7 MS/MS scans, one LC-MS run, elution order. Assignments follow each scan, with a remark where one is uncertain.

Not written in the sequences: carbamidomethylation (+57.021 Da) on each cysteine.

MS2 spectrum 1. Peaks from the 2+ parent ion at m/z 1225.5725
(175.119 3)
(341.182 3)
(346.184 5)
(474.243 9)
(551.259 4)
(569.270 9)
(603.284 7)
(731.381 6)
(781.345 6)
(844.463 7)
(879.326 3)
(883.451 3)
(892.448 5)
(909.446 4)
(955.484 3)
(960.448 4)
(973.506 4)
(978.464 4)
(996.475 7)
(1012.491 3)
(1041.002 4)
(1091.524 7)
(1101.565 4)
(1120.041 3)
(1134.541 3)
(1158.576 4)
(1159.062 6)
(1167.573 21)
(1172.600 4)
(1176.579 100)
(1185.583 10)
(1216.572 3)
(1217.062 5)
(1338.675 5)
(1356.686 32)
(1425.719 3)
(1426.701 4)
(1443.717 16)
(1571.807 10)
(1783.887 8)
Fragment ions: 1176.579: p-H3PO4²⁺, 1356.686: y12, 1443.717: y13, 1571.807: y14, 569.270: b8-H3PO4, 474.243: y4, 1783.887: y16, 996.475: b12-H3PO4, 844.463: y7, 1091.524: y22-H3PO4²⁺, 603.284: y5, 781.345: b10-H3PO4, 731.381: y6, 892.448: y16²⁺, 1338.675: y12-H2O, 1217.062: p-NH3²⁺, 346.184: y3, 1041.002: y21-H3PO4²⁺, 1172.600: y10, 909.446: b11-H3PO4, 973.506: y8, 1426.701: y13-NH3, 1101.565: y9, 1012.491: y20-H3PO4²⁺, 879.326: b10, 1120.041: y23-H3PO4²⁺, 1425.719: y13-H2O, 1216.572: p-H2O²⁺, 175.119: y1, 341.182: int(PDK), 883.451: y16-H2O²⁺
Best candidate: LGTGGGGS(ph)PDKSPSAQELKEQGNR (99%)
Mods: phosphorylation on S8; Protein match: E3 ubiquitin-protein ligase CHIP (Stub1, Q9WUD1); Residues: 13-36; Taxon: Mus musculus; Observed mass: 2449.130 Da

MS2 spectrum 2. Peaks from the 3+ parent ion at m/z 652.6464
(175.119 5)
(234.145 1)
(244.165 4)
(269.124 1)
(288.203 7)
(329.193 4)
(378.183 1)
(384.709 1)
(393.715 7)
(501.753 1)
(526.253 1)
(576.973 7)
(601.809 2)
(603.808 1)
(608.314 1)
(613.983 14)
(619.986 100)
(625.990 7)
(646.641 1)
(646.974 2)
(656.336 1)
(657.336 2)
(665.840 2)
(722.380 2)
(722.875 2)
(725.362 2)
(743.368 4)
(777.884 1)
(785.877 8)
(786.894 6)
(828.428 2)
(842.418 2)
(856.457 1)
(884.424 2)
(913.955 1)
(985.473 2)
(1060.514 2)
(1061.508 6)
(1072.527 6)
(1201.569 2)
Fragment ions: 619.986: p-H3PO4³⁺, 785.877: b14-H3PO4²⁺, 288.203: y2, 393.715: y7-H3PO4²⁺, 1072.527: b9, 175.119: y1, 743.368: b6, 329.193: y6-H3PO4²⁺, 842.418: b15-H3PO4²⁺, 601.809: y11-H3PO4²⁺, 1201.569: b10, 646.974: p-NH3³⁺, 722.380: y13-H3PO4²⁺, 665.840: y12-H3PO4²⁺, 725.362: b6-H2O, 646.641: p-H2O³⁺, 656.336: b5, 856.457: b7, 501.753: y9-H3PO4²⁺, 269.124: b2-NH3, 378.183: y6²⁺
Best candidate: EREIQSITDES(ph)RGSIR (55%); alternatively EREIQSITDESRGS(ph)IR (45%)
Protein match: Solute carrier family 12 member 5 (Slc12a5, Q91V14); Residues: 950-965; Taxon: Mus musculus; Observed mass: 1954.917 Da

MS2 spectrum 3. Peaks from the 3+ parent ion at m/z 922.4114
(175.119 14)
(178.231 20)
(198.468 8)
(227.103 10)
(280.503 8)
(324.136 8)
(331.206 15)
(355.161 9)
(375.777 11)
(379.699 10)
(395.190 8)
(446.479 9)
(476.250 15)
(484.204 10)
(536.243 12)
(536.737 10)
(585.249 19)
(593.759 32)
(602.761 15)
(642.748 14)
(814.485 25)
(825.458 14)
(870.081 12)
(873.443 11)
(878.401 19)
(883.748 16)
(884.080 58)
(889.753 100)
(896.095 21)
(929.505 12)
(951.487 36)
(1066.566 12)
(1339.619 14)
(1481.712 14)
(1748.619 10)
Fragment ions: 889.753: p-H3PO4³⁺, 593.759: b11-H3PO4²⁺, 814.485: y7, 331.206: y3, 175.119: y1, 642.748: b11²⁺, 536.243: b10-H3PO4²⁺, 929.505: y8, 1066.566: y9, 379.699: b7²⁺
Best candidate: RTGESARS(ph)EDDAASGEHDIQIEGVR (65%); alternatively RTGES(ph)ARSEDDAASGEHDIQIEGVR (15%); alternatively RT(ph)GESARSEDDAASGEHDIQIEGVR (10%)
Protein match: Synaptic vesicle 2-related protein (Svop, Q8BFT9); Residues: 18-42; Taxon: Mus musculus; Observed mass: 2764.212 Da

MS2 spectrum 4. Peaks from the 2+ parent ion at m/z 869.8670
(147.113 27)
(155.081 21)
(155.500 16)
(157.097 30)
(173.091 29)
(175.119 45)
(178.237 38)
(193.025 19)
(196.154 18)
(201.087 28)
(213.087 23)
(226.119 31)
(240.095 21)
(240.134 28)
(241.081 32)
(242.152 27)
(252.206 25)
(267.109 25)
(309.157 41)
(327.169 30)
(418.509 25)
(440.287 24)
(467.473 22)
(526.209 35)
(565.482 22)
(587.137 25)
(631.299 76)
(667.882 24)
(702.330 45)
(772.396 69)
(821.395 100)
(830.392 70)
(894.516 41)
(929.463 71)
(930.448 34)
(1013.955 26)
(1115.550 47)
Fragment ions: 631.299: y5, 929.463: y8, 830.392: y7, 1115.550: y9, 702.330: y6, 175.119: y1, 526.209: b5-H3PO4, 240.134: int(APA)
Best candidate: APS(ph)CQWVQAPACQR (90%)
Mods: phosphorylation on S3; Protein match: Somatostatin receptor type 3 (Sstr3, P30935); Residues: 243-256; Taxon: Mus musculus; Observed mass: 1737.719 Da

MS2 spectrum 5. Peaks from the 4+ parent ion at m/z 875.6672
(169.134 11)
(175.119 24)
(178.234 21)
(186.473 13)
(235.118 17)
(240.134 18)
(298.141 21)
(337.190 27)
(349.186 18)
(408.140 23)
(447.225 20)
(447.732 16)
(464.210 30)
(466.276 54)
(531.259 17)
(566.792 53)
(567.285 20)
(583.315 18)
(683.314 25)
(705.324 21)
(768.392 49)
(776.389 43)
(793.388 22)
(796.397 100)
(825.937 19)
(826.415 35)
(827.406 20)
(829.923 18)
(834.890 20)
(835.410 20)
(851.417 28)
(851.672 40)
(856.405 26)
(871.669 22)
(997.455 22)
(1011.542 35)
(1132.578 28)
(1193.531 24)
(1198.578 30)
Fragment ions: 796.397: b7, 566.792: b11²⁺, 776.389: y7, 464.210: y4, 1132.578: b11, 337.190: int(PPAA), 683.314: b6, 1193.531: y12-H3PO4, 175.119: y1, 447.225: b8²⁺, 834.890: y17-H3PO4²⁺, 349.186: y3, 240.134: int(PAA)
Best candidate: RPGNEELPPAAATGATSLVAAPHSSSSS(ph)PSKDSSR (55%); alternatively RPGNEELPPAAATGATSLVAAPHSSSS(ph)SPSKDSSR (10%); alternatively RPGNEELPPAAATGATSLVAAPHSS(ph)SSSPSKDSSR (5%); alternatively RPGNEELPPAAATGATSLVAAPHSSS(ph)SSPSKDSSR (5%)
Observed mass: 3498.640 Da

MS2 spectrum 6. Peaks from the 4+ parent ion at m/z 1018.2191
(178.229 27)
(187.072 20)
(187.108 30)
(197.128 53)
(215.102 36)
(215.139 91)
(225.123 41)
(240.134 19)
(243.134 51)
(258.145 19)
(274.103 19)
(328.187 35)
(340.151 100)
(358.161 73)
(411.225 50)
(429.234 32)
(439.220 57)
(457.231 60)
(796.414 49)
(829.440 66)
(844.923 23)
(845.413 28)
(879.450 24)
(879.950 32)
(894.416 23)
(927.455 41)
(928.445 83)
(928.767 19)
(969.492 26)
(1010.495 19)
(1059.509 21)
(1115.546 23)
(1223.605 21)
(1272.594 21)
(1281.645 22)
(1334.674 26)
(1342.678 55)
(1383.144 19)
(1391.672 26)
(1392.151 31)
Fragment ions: 340.151: b3-H2O, 215.139: a2, 928.445: y17-H3PO4²⁺, 358.161: b3, 829.440: y7, 457.231: b4, 439.220: b4-H2O, 243.134: b2, 796.414: y15-H3PO4²⁺, 225.123: b2-H2O, 215.102: int(DV), 328.187: int(IDV), 429.234: a4, 1392.151: y26²⁺, 187.108: int(DV-CO), 845.413: y15²⁺, 1391.672: y27-H3PO4²⁺, 969.492: y9-H3PO4, 1281.645: y12-H3PO4, 187.072: int(GE), 258.145: y2-NH3, 240.134: int(APA), 274.103: int(GES), 1383.144: y26-H2O²⁺
Best candidate: EIDVLEFGESAPAASKENSAAPS(ph)PGRPQSAS(ph)PAKEEQK (75%); alternatively EIDVLEFGESAPAASKENSAAPS(ph)PGRPQS(ph)ASPAKEEQK (10%)
Protein match: Paralemmin-1 (Palm, Q9Z0P4); Residues: 94-131; Taxon: Mus musculus; Observed mass: 4068.847 Da

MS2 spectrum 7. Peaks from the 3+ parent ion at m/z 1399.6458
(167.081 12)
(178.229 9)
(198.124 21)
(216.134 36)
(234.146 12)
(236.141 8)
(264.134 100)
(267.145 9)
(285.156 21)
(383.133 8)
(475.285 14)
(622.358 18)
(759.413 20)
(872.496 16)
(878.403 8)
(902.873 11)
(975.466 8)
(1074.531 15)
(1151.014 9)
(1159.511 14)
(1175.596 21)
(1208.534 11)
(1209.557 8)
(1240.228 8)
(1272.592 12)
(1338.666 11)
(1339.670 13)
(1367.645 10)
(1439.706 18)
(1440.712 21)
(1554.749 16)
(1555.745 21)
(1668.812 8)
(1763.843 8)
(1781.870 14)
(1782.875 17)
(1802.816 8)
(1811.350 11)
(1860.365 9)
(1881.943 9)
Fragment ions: 216.134: b2, 285.156: b3-H3PO4, 1555.745: y13 isotope, 1175.596: y10, 198.124: b2-H2O, 1440.712: y12 isotope, 759.413: y6, 1439.706: y12, 622.358: y5, 1782.875: y15 isotope, 872.496: y7, 1554.749: y13, 1781.870: y15, 475.285: y4, 1339.670: y11 isotope, 234.146: y2, 1208.534: b21²⁺, 1338.666: y11, 1763.843: y15-H2O, 383.133: b3
Best candidate: SKS(ph)PPPPEEEAKDEEEDQTLVNLDTYTSDLHFQISK (75%); alternatively S(ph)KSPPPPEEEAKDEEEDQTLVNLDTYTSDLHFQISK (10%)
Protein match: Heterogeneous nuclear ribonucleoprotein U-like protein 2 (Hnrnpul2, Q00PI9); Residues: 224-259; Taxon: Mus musculus; Observed mass: 4195.916 Da

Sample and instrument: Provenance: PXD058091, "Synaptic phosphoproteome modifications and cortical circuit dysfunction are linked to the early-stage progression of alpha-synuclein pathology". Sample species: Mus musculus. Recorded for this sample: strain: C57; material: sensorimotor cortex homogenate; treatment: monomeric alpha-synuclein (control); time: 3 months post-injection; extract: phosphopeptide enrichment (PolyMAC). Digestion enzyme: trypsin. These are HCD spectra acquired on Orbitrap Fusion Lumos.